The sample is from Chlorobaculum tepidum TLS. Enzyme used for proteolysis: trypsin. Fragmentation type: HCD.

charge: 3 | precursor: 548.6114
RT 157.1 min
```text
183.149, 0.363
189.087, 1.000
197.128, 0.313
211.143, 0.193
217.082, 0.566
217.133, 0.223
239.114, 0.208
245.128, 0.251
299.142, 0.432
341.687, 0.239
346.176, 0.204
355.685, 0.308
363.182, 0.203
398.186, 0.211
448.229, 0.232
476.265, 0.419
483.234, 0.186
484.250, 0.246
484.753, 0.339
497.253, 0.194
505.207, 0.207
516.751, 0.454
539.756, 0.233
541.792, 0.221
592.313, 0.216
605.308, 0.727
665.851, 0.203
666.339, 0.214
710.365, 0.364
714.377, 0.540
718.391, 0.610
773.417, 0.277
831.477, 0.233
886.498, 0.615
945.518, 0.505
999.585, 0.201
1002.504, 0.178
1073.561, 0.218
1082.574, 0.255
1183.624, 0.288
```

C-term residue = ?
Residue: arginine (R).

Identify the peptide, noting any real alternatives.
{"SEPFTHNLLELMGR": "almost certain, 99%"}

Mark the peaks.
  363.182 y3
  476.265 y4
  605.308 y5
  718.391 y6
  831.477 y7
  945.518 y8
  1082.574 y9
  541.792 y9^2
  1183.624 y10
  592.313 y10^2
  665.851 y11^2
  714.377 y12^2
  217.082 b2
  189.087 a2
  217.133 internal-PF-CO
  239.114 internal-TH
  245.128 internal-PF
  346.176 internal-PFT
  483.234 internal-PFTH
  710.365 internal-PFTHNL

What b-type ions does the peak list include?
b2.

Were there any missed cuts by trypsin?
None were missed.

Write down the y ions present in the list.
y3, y4, y5, y6, y7, y8, y9, y10, y11 and y12.

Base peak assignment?
The peak at m/z 189.087 is assigned to a2, which represents the first 2 residues (SE), charge 1+, minus CO.